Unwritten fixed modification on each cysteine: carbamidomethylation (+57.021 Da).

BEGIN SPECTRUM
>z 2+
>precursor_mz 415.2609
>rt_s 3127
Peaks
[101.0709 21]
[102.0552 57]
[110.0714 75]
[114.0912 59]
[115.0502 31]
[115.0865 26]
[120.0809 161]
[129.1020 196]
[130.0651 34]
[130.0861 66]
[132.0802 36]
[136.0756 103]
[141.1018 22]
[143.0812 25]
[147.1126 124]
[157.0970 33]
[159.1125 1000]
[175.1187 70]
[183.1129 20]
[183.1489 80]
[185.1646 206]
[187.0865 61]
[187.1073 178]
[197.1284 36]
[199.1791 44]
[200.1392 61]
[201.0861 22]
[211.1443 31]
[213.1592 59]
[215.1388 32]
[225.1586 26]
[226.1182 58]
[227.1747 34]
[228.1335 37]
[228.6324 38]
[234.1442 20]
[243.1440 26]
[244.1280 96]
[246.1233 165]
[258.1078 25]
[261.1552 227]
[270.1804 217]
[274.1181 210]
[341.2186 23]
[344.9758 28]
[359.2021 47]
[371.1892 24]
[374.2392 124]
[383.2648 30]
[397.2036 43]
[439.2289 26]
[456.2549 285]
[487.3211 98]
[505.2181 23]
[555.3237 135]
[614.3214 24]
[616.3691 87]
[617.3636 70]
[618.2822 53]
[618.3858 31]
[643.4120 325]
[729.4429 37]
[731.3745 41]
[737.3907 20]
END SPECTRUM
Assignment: SVGVIINK
How sure: 90%
Other possibilities: TIQIINK [5%]
The fragments do not clearly separate these candidates.
Mods: none; Formula: C37H68N10O11; Cleavages seen: 6 of 7; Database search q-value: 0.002; Measured neutral mass: 828.507 Da; Peptide ends: one end was not made by the enzyme; Order not fixed by the main ion series: S1-V2
Labelled peaks (best match): 129.1020: y1-H2O | 130.0861: y1-NH3 | 147.1126: y1 | 157.0970: int VG | 159.1125: a2 | 185.1646: int VI-CO | 187.1073: b2 | 199.1791: int II-CO | 200.1392: int IN-CO | 213.1592: int VI | 226.1182: b3-H2O | 227.1747: int II | 228.1335: int IN | 243.1440: y2-H2O | 244.1280: b3 | 261.1552: y2 | 270.1804: int GVI | 341.2186: int IIN | 374.2392: y3 | 383.2648: int GVII | 487.3211: y4 | 643.4120: y6

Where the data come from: Proteins were cut into peptides with trypsin. Peptide fragmentation: HCD.